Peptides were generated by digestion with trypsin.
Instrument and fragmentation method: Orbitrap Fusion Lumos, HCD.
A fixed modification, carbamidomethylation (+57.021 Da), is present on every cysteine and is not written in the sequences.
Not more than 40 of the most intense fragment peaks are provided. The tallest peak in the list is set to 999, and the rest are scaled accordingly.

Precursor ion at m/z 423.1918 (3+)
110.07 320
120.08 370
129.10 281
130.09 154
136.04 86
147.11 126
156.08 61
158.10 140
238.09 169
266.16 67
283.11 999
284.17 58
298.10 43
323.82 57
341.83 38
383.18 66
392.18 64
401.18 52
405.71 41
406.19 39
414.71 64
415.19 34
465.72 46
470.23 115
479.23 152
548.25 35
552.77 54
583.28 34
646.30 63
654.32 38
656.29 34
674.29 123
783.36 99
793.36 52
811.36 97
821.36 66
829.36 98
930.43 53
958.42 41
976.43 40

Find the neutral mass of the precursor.
Taking the proton mass 1.00728 off the m/z and then multiplying by 3 gives 1266.554 Da.

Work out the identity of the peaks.
147.11,y1
284.17,y2
414.71,y6²⁺
479.23,y7²⁺
552.77,y8²⁺
129.10,y1-H2O
130.09,y1-NH3
266.16,y2-H2O
405.71,y6-H2O²⁺
470.23,y7-H2O²⁺
136.04,a1
283.11,a2
298.10,internal CH
401.18,internal EDR
548.25,internal FEDR
110.07,imm(H)
120.08,imm(F)

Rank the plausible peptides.
M[Dioxidation]FEDRLCHK
Conf.: high

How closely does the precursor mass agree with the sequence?
The calculated m/z is 423.1901, so the error is +4.0 ppm.

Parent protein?
Glutathione S-transferase class-mu 26 kDa isozyme (P08515, Schistosoma japonicum), residues 132 to 140.

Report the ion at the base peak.
The identity of the m/z 283.11 peak is a2: the first 2 residues (MF), charge 1+, minus CO.

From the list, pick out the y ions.
y1, y2, y6, y7 and y8.